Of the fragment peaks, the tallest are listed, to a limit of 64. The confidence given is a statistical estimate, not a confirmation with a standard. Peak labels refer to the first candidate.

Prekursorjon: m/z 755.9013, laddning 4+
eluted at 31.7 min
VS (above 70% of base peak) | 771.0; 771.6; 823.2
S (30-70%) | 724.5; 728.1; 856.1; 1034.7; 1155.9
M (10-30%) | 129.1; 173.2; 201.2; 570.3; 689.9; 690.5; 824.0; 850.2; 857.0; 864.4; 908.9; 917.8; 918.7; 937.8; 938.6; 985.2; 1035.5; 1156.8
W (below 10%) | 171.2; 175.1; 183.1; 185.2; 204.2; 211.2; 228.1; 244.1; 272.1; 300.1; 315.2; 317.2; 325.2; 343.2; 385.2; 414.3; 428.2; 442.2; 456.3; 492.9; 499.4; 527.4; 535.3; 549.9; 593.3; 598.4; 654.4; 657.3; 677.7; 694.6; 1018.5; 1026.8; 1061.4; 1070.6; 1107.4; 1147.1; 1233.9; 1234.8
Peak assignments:
175.1: y1
183.1: a2
211.2: b2
272.1: y2-NH3
456.3: b5
527.4: a6
724.5: y13^2
771.0: y20^3
823.2: y22^3
856.1: y23^3
908.9: y16-H2O^2 or y25^3
917.8: y16^2
937.8: y26^3
1026.8: b20^2
1155.9: y20^2
1233.9: y22^2
Peptide: LPSSAVGVPSQYHLHPARPGHTSELLNR [fairly confident, 90%]
Theoretical neutral mass: 3019.5740 Da; Precursor error: +0.7 ppm; Matched intensity: 39%; Source protein: Taperin (Tprn, A2AI08); Location: 511-538; Measured neutral mass: 3019.576 Da; Order not fixed by the main ion series: L1-P2, S3-A5, G7-V8, P9-Y12, H13-H15, P16-G20, H21-N27

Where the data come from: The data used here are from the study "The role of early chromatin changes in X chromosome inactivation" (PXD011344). Organism(s): Mus musculus. Experimental condition: strain: TX1072 female embryonic stem cell line or derived clone; material: embryonic stem cell nuclear extract; extract: anti-FLAG immunoprecipitation, on-bead digest. For digestion, trypsin was used. The mass spectrometer used was Orbitrap Fusion, with HCD as the fragmentation method. Fragment m/z values are accurate only to about 0.5.